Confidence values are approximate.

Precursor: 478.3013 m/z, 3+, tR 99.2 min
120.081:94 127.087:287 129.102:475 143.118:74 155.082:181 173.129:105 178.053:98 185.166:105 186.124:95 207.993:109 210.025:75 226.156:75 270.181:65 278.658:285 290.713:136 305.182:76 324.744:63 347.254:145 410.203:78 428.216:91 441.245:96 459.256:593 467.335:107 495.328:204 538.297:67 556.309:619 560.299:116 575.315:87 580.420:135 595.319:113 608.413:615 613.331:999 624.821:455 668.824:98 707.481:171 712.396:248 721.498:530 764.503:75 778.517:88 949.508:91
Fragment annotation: 127.087 -> internal GP-28 | 129.102 -> y(1)-18 | 155.082 -> internal GP | 186.124 -> y(2)-18 | 226.156 -> internal PK | 270.181 -> internal GVL | 278.658 -> y(6)(2+) | 305.182 -> y(3) | 410.203 -> internal PPGTG | 441.245 -> y(5)-18 | 459.256 -> y(5) | 467.335 -> a(5) | 495.328 -> b(5) | 538.297 -> y(6)-18 | 556.309 -> y(6) | 580.420 -> a(6) | 595.319 -> y(7)-18 | 608.413 -> b(6) | 613.331 -> y(7) | 712.396 -> y(8) | 721.498 -> b(7)
Rank 1: IPKGVLLVGPPGTGK
Assignment confidence: 99%
Close rivals: nothing close
Molecular formula: C67H117N17O17
Calculated monoisotopic mass: 1431.8813 Da
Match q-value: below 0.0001
Measured neutral mass: 1431.882 Da

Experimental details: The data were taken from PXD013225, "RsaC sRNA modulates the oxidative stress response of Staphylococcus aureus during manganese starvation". Taxonomy: Staphylococcus aureus. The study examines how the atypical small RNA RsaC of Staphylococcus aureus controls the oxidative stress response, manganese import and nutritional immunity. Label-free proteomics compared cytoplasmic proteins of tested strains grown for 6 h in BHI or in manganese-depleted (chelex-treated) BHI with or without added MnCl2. The sample: material: cytoplasmic proteins; method: label-free nanoLC-MS/MS. Digestion of the proteins employed trypsin.